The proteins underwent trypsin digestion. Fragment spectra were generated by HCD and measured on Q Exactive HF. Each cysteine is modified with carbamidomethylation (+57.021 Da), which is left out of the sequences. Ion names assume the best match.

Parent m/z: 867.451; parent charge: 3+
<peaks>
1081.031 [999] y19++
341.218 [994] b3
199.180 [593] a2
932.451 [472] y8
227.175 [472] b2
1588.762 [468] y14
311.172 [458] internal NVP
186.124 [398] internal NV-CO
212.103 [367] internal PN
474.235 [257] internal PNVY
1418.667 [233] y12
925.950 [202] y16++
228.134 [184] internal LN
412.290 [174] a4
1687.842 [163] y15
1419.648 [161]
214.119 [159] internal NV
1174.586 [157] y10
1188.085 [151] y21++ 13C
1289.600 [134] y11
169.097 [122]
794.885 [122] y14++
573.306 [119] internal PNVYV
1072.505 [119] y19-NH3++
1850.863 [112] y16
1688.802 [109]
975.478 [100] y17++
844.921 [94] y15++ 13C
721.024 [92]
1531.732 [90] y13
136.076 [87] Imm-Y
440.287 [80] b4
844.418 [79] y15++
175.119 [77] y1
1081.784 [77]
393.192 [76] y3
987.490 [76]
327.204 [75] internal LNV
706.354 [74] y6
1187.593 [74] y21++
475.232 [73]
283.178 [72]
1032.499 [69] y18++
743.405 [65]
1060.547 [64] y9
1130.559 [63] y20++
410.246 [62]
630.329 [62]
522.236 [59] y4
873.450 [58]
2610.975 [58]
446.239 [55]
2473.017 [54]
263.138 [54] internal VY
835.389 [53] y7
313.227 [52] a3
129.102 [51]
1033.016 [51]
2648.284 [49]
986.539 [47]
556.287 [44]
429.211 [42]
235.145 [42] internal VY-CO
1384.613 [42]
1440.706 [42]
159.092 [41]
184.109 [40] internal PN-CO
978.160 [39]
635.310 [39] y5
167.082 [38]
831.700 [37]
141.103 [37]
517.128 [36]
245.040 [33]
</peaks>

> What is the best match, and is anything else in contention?
ILNVPNVYVGIEDNKPEAIESMR, probability 0.99

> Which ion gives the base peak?
Assignment for m/z 1081.031: y19++, i.e. the last 19 residues (PNVYVGIEDNKPEAIESMR), charge 2+.

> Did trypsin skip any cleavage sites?
None were missed.

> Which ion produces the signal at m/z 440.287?
The ion b4 gives the peak at m/z 440.287; it corresponds to the first 4 residues (ILNV), charge 1+.